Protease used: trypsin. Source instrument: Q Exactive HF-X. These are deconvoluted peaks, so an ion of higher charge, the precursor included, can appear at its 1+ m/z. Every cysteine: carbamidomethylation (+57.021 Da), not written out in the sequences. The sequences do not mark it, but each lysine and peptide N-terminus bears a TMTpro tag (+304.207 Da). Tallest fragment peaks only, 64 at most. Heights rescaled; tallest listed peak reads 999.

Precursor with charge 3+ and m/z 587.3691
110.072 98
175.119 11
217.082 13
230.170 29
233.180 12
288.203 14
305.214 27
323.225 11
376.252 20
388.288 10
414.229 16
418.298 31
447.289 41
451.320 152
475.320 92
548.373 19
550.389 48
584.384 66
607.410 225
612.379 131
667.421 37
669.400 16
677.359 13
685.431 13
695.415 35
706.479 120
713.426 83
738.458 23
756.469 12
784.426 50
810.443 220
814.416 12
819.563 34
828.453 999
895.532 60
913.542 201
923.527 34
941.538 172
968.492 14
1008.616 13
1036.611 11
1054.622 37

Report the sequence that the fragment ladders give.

The neutral mass is 1759.085 Da for the 3+ precursor at m/z 587.3691.

y ions in order from the C-terminus, measured from water plus a proton (19.018):
y1 451.320: +432.302 = K(+304.21)
y2 550.389: +99.069 = V
y3 607.410: +57.021 = G
y4 706.479: +99.069 = V
y5 819.563: +113.084 = L/I
Step from the final y ion to the whole peptide (MH+): 940.53 = a gap, not read here

Reading from the N-terminal end, the b series starts at a proton (1.007):
b1 418.298: +417.291 = L/I with the terminal +304.21
b2 475.320: +57.022 = G
b3 612.379: +137.059 = H
b4 713.426: +101.047 = T
b5 828.453: +115.027 = D
b6 941.538: +113.085 = L/I
b7 1054.622: +113.084 = L/I

Sequence matched: LGHTDILVGVK (theoretical mass 1759.085 Da). Telling L from I takes more than these masses.

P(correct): 99%
Annotation: b5 (828.45), y3 (607.41), b5-H2O (810.44), a6 (913.54), b6 (941.54), y1 (451.32), b3 (612.38), y4 (706.48), imm H (110.07), b2 (475.32), b4 (713.43), a3 (584.38), y2 (550.39), b7 (1054.62), b4-H2O (695.42), y5 (819.56), b6-H2O (923.53), b1 (418.30), tag ion (305.21), int. TD (217.08), a4 (685.43), b7-H2O (1036.61)